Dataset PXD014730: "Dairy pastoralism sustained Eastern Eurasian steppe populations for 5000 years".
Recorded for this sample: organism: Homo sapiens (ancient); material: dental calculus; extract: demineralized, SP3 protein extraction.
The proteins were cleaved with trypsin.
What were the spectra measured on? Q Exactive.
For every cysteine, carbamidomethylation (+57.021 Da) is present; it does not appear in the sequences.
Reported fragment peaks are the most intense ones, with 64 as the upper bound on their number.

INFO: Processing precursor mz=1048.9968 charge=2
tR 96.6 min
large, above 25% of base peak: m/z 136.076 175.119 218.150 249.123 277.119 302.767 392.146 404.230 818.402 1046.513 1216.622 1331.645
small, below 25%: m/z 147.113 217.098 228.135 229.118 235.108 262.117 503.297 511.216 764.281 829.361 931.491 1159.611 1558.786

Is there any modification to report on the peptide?
Nope.

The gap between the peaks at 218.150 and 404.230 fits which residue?
Observed difference: 186.080. Matching residue: tryptophan (W). Residue mass: 186.079.

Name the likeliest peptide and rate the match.
FEDFNLDGLDIDEAVWAK
Certainty: 99%
Lower-ranked matches: nothing close

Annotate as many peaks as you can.
147.11 (y1+), 218.15 (y2+), 404.23 (y3+), 503.30 (y4+), 818.40 (y7+), 931.49 (y8+), 1046.51 (y9+), 1159.61 (y10+), 1216.62 (y11+), 1331.65 (y12+), 1558.79 (y14+), 277.12 (b2+), 392.15 (b3+), 249.12 (a2+), 228.14 (NL internal), 229.12 (LD internal), 262.12 (FN internal)

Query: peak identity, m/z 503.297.
m/z 503.297 is identified as y4+, representing the last 4 residues (VWAK), charge 1+.

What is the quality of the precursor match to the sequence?
A theoretical m/z of 1048.9942 puts the error at +2.5 ppm.